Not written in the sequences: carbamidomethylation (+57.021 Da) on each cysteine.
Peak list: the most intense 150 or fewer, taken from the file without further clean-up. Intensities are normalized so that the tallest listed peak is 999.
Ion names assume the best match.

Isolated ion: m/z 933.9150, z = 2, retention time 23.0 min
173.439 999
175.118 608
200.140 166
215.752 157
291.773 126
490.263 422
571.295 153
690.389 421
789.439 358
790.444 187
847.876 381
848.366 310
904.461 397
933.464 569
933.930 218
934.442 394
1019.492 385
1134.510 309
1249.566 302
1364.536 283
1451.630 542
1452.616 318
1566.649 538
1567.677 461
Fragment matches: y1 +R (175.118) | y4 +TVD (490.263) | y6 +TV (690.389) | y7 +V (789.439) | y8 +D (904.461) | y9 +D (1019.492) | y10 +D (1134.510) | y11 +D (1249.566) | y13 +SD (1451.630) | y14 +D (1566.649) | y15²⁺ +K (847.876) | int. AK (200.140) | y7 isotope (790.444)
Ranked matches:
  TAKDSDDDDDVTVTVDR - 99%
Modifications: none | Share of listed intensity explained: 56% | Cleavages seen: 11 of 16

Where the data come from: Sample organism: Mus musculus. Tissue lysed in RIPA buffer, acetone precipitated, reduced and alkylated, separated by SDS-PAGE, each lane cut into 15 slices and digested in-gel with trypsin; nanoLC-MS/MS on Orbitrap Fusion, 30 min C18 gradient, HCD, data-dependent label-free acquisition. Cleaved with trypsin. These are HCD spectra acquired on Orbitrap Fusion.